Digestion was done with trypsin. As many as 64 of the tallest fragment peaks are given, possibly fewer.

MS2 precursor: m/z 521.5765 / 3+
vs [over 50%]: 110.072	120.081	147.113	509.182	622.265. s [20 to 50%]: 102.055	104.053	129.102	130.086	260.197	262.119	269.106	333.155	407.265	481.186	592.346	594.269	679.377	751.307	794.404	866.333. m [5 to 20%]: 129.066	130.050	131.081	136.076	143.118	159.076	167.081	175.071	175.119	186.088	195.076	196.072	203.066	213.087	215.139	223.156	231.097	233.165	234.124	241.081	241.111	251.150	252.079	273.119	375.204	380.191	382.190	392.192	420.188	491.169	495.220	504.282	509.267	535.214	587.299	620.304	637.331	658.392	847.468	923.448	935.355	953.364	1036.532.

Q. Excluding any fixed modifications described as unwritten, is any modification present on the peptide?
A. No, there is none to report.

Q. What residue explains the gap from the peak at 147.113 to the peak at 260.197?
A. Gap: 113.084 | Match: leucine or isoleucine (L/I) | Residue mass: 113.084

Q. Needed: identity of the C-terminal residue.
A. The residue is lysine (K).

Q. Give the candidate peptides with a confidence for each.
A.
1. EEMHLEDSANFIK: 99%

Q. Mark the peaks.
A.
102.055	a1
104.053	Imm-M
110.072	Imm-H
120.081	Imm-F
129.102	y1-H2O
130.086	y1-NH3
131.081	internal SA-CO
147.113	y1
159.076	internal SA
175.071	internal DS-CO
186.088	internal AN
203.066	internal DS
223.156	internal HL-CO
231.097	a2
234.124	internal NF-CO
241.081	b2-H2O
241.111	internal MH-CO
251.150	internal HL
260.197	y2
262.119	internal NF
269.106	internal MH
273.119	internal SAN
333.155	internal ANF
375.204	internal NFI
380.191	internal HLE
382.190	internal MHL
407.265	y3
420.188	internal SANF
495.220	internal HLED
504.282	y4-NH3
509.182	b4-H2O
587.299	y10 2+
592.346	y5
622.265	b5-H2O
679.377	y6
751.307	b6-H2O
794.404	y7
866.333	b7-H2O
923.448	y8
953.364	b8-H2O
1036.532	y9

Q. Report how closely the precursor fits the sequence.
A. A theoretical m/z of 521.5767 puts the error at -0.4 ppm.

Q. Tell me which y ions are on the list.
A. y1, y2, y3, y5, y6, y7, y8, y9 and y10.